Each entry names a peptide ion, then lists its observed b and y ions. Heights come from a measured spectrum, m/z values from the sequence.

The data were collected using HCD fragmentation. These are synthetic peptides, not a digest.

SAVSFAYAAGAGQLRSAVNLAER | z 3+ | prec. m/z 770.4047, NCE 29
m/z:873.966 | int:1.000 | annotation:y17++
m/z:909.484 | int:0.902 | annotation:y18++
m/z:1026.535 | int:0.793 | annotation:y20++
m/z:792.434 | int:0.757 | annotation:y16++
m/z:756.916 | int:0.550 | annotation:y15++
m/z:983.019 | int:0.432 | annotation:y19++
m/z:721.397 | int:0.413 | annotation:y14++
m/z:159.076 | int:0.157 | annotation:b2
m/z:258.145 | int:0.122 | annotation:b3
m/z:1076.069 | int:0.098 | annotation:y21++
m/z:657.368 | int:0.096 | annotation:y12++
m/z:345.177 | int:0.075 | annotation:b4
m/z:175.119 | int:0.072 | annotation:y1
m/z:692.886 | int:0.065 | annotation:y13++
m/z:563.282 | int:0.063 | annotation:b6
m/z:492.245 | int:0.036 | annotation:b5
m/z:859.463 | int:0.028 | annotation:y8
m/z:1111.587 | int:0.019 | annotation:y22++
m/z:726.346 | int:0.016 | annotation:b7

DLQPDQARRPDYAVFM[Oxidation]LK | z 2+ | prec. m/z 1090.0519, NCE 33
m/z:646.821 | int:1.000 | annotation:b11++
m/z:1032.538 | int:0.650 | annotation:y17++
m/z:1292.634 | int:0.645 | annotation:b11
m/z:887.470 | int:0.629 | annotation:y7
m/z:805.927 | int:0.609 | annotation:y13++
m/z:886.939 | int:0.469 | annotation:b15++
m/z:260.197 | int:0.333 | annotation:y2
m/z:1080.554 | int:0.290 | annotation:b9
m/z:813.405 | int:0.285 | annotation:b14++
m/z:229.118 | int:0.269 | annotation:b2
m/z:763.871 | int:0.253 | annotation:b13++
m/z:147.113 | int:0.181 | annotation:y1

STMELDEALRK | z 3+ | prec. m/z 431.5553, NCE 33
m/z:731.405 | int:1.000 | annotation:y6
m/z:844.489 | int:0.894 | annotation:y7
m/z:616.378 | int:0.686 | annotation:y5
m/z:147.113 | int:0.644 | annotation:y1
m/z:487.335 | int:0.486 | annotation:y4
m/z:973.531 | int:0.441 | annotation:y8
m/z:422.748 | int:0.375 | annotation:y7++
m/z:189.087 | int:0.335 | annotation:b2
m/z:416.298 | int:0.298 | annotation:y3
m/z:603.313 | int:0.270 | annotation:y10++
m/z:552.790 | int:0.168 | annotation:y9++
m/z:303.214 | int:0.167 | annotation:y2
m/z:366.206 | int:0.130 | annotation:y6++
m/z:487.269 | int:0.108 | annotation:y8++
m/z:244.171 | int:0.083 | annotation:y4++
m/z:308.692 | int:0.056 | annotation:y5++

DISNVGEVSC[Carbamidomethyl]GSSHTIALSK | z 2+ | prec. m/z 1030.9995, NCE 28
m/z:1247.605 | int:1.000 | annotation:y12
m/z:916.944 | int:0.983 | annotation:y18++
m/z:973.486 | int:0.873 | annotation:y19++
m/z:529.262 | int:0.627 | annotation:b5
m/z:234.145 | int:0.551 | annotation:y2
m/z:873.428 | int:0.536 | annotation:y17++
m/z:766.872 | int:0.506 | annotation:y15++
m/z:430.193 | int:0.459 | annotation:b4
m/z:1000.542 | int:0.442 | annotation:y10
m/z:418.266 | int:0.379 | annotation:y4
m/z:814.394 | int:0.310 | annotation:b8
m/z:147.113 | int:0.252 | annotation:y1
m/z:229.118 | int:0.197 | annotation:b2

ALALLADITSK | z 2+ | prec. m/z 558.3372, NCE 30
m/z:747.425 | int:1.000 | annotation:y7
m/z:185.128 | int:0.993 | annotation:b2
m/z:931.546 | int:0.847 | annotation:y9
m/z:634.341 | int:0.812 | annotation:y6
m/z:256.166 | int:0.798 | annotation:b3
m/z:860.509 | int:0.479 | annotation:y8
m/z:369.250 | int:0.352 | annotation:b4
m/z:563.304 | int:0.158 | annotation:y5
m/z:335.193 | int:0.139 | annotation:y3
m/z:147.113 | int:0.126 | annotation:y1
m/z:234.145 | int:0.095 | annotation:y2
m/z:448.277 | int:0.081 | annotation:y4
m/z:374.216 | int:0.038 | annotation:y7++

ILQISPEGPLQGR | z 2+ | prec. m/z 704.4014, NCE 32
m/z:853.453 | int:1.000 | annotation:y8
m/z:940.485 | int:0.850 | annotation:y9
m/z:355.234 | int:0.577 | annotation:b3
m/z:1053.569 | int:0.390 | annotation:y10
m/z:627.357 | int:0.276 | annotation:y6
m/z:227.175 | int:0.200 | annotation:b2
m/z:427.230 | int:0.146 | annotation:y8++
m/z:1181.627 | int:0.119 | annotation:y11
m/z:232.140 | int:0.069 | annotation:y2
m/z:570.336 | int:0.064 | annotation:y5
m/z:756.400 | int:0.054 | annotation:y7
m/z:470.746 | int:0.053 | annotation:y9++
m/z:468.318 | int:0.048 | annotation:b4
m/z:555.350 | int:0.036 | annotation:b5
m/z:360.199 | int:0.028 | annotation:y3
m/z:175.119 | int:0.027 | annotation:y1
m/z:591.317 | int:0.011 | annotation:y11++
m/z:1294.711 | int:0.007 | annotation:y12
m/z:473.283 | int:0.007 | annotation:y4
m/z:647.859 | int:0.005 | annotation:y12++
m/z:838.467 | int:0.003 | annotation:b8
m/z:652.403 | int:0.003 | annotation:b6

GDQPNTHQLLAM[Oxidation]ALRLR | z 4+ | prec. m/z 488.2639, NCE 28
m/z:550.647 | int:1.000 | annotation:y14+++
m/z:480.295 | int:0.178 | annotation:y8++
m/z:173.056 | int:0.147 | annotation:b2
m/z:600.866 | int:0.127 | annotation:y10++
m/z:518.296 | int:0.100 | annotation:y13+++
m/z:669.395 | int:0.090 | annotation:y11++
m/z:423.753 | int:0.085 | annotation:y7++
m/z:719.919 | int:0.080 | annotation:y12++
m/z:536.837 | int:0.073 | annotation:y9++
m/z:776.941 | int:0.069 | annotation:y13++
m/z:301.114 | int:0.055 | annotation:b3
m/z:175.119 | int:0.041 | annotation:y1
m/z:446.599 | int:0.037 | annotation:y11+++

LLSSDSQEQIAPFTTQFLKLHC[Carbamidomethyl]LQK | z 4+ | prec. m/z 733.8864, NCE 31
m/z:880.979 | int:1.000 | annotation:y14++
m/z:916.498 | int:0.350 | annotation:y15++
m/z:227.175 | int:0.279 | annotation:b2
m/z:587.655 | int:0.255 | annotation:y14+++
m/z:988.458 | int:0.201 | annotation:b9
m/z:758.919 | int:0.150 | annotation:y12++
m/z:832.453 | int:0.117 | annotation:y13++
m/z:973.040 | int:0.111 | annotation:y16++
m/z:685.345 | int:0.103 | annotation:y5
m/z:548.286 | int:0.091 | annotation:y4
m/z:731.357 | int:0.088 | annotation:b7
m/z:860.400 | int:0.078 | annotation:b8
m/z:798.429 | int:0.070 | annotation:y6
m/z:926.524 | int:0.060 | annotation:y7
m/z:708.395 | int:0.058 | annotation:y11++
m/z:1101.591 | int:0.057 | annotation:y18++
m/z:516.266 | int:0.056 | annotation:b5
m/z:275.171 | int:0.055 | annotation:y2
m/z:611.334 | int:0.051 | annotation:y15+++
m/z:147.113 | int:0.050 | annotation:y1
m/z:314.207 | int:0.040 | annotation:b3
m/z:1186.677 | int:0.037 | annotation:y9
m/z:388.255 | int:0.037 | annotation:y3
m/z:734.729 | int:0.036 | annotation:y18+++
m/z:1039.608 | int:0.032 | annotation:y8
m/z:603.298 | int:0.030 | annotation:b6
m/z:1037.069 | int:0.029 | annotation:y17++
m/z:229.120 | int:0.020 | annotation:y5+++
m/z:1415.783 | int:0.016 | annotation:y11
m/z:1314.735 | int:0.015 | annotation:y10
m/z:657.871 | int:0.013 | annotation:y10++
m/z:593.842 | int:0.012 | annotation:y9++
m/z:1516.830 | int:0.012 | annotation:y12
m/z:555.304 | int:0.010 | annotation:y13+++
m/z:1760.952 | int:0.008 | annotation:y14
m/z:463.766 | int:0.007 | annotation:y7++

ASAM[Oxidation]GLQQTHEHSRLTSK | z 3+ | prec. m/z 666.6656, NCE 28
m/z:811.424 | int:1.000 | annotation:y14++
m/z:884.942 | int:0.409 | annotation:y15++
m/z:726.371 | int:0.282 | annotation:y12++
m/z:920.460 | int:0.269 | annotation:y16++
m/z:782.913 | int:0.146 | annotation:y13++
m/z:662.342 | int:0.120 | annotation:y11++
m/z:377.149 | int:0.096 | annotation:b4
m/z:159.076 | int:0.096 | annotation:b2
m/z:598.313 | int:0.058 | annotation:y10++
m/z:230.114 | int:0.057 | annotation:b3
m/z:963.976 | int:0.054 | annotation:y17++
m/z:547.789 | int:0.041 | annotation:y9++
m/z:414.738 | int:0.029 | annotation:y7++
m/z:828.469 | int:0.026 | annotation:y7
m/z:547.254 | int:0.024 | annotation:b6
m/z:147.113 | int:0.021 | annotation:y1
m/z:691.410 | int:0.011 | annotation:y6
m/z:479.259 | int:0.011 | annotation:y8++
m/z:926.442 | int:0.011 | annotation:b17++
m/z:434.170 | int:0.011 | annotation:b5
m/z:675.313 | int:0.010 | annotation:b7
m/z:882.926 | int:0.010 | annotation:b16++
m/z:335.193 | int:0.010 | annotation:y3
m/z:234.145 | int:0.008 | annotation:y2